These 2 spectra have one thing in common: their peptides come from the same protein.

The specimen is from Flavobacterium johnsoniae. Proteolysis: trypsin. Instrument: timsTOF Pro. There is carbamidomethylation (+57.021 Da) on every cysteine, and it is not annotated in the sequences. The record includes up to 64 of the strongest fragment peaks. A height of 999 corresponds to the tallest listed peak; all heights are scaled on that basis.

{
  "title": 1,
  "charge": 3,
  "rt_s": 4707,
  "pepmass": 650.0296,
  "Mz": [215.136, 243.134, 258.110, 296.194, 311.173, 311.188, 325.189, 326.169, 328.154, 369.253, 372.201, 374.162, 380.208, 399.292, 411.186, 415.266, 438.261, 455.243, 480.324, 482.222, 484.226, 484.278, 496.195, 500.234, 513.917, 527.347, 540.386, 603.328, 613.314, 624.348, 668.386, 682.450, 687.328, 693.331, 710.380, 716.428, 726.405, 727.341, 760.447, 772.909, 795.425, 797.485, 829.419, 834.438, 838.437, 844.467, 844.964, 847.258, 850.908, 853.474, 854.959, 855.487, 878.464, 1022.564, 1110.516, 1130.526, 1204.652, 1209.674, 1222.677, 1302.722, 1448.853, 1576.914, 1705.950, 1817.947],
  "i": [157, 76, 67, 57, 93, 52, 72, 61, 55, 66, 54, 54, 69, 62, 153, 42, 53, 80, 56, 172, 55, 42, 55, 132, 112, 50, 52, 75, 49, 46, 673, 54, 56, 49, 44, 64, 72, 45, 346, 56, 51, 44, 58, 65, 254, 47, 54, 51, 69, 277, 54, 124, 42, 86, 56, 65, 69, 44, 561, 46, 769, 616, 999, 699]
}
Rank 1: ELEGAIISLIAQSSFNKK, near certain, 99%
Peak identities:
y(6): 710.380
y(7): 838.437
y(8)++: 455.243
y(9): 1022.564
y(11): 1222.677
y(12)++: 668.386
y(13): 1448.853
y(14)++: 760.447
y(15): 1576.914
y(16): 1705.950
y(16)++: 853.474
b(2): 243.134
b(5): 500.234
b(6): 613.314
b(7): 726.405
y(11)-H2O: 1204.652
y(11)-NH3++: 603.328
y(16)-H2O++: 844.467
y(16)-NH3++: 844.964
b(4)-H2O: 411.186
b(5)-H2O: 482.222
b(8)-H2O: 795.425
a(2): 215.136
int EGA: 258.110

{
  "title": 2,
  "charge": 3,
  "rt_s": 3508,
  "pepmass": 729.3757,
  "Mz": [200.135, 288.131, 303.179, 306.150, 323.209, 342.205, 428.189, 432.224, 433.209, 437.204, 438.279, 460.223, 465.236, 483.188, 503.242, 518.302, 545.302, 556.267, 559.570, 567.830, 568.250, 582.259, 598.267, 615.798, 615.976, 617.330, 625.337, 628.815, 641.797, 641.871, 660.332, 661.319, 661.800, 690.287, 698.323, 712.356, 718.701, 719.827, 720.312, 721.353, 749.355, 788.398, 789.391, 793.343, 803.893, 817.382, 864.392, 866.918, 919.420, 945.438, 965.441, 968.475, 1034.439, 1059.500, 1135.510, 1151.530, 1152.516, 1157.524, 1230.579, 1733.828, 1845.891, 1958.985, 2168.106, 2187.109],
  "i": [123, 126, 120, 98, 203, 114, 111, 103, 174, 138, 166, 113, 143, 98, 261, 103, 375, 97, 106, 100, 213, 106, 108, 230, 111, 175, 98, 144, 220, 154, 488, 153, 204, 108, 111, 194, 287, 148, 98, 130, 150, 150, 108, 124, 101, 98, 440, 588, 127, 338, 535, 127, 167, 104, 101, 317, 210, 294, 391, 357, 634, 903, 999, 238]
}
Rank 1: QVILTSDKAPVDMQDIEQR, near certain, 99%
Peak identities:
y(2): 303.179
y(3): 432.224
y(4): 545.302
y(5): 660.332
y(6): 788.398
y(7): 919.420
y(7)++: 460.223
y(8): 1034.439
y(10): 1230.579
y(10)++: 615.798
y(15)++: 866.918
y(16): 1845.891
y(16)+++: 615.976
y(17): 1958.985
b(3)-H2O: 323.209
b(10)-H2O++: 518.302
b(11)-H2O++: 567.830
b(12)-H2O++: 625.337
a(2): 200.135

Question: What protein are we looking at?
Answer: Chromosomal replication initiator protein DnaA (dnaA, A0A1J7BZ45).

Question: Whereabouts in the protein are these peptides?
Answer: QVILTSDKAPVDMQDIEQR (271-289), ELEGAIISLIAQSSFNKK (343-360).

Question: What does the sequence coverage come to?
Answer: Residue count: 37 covered of 475 total (8%).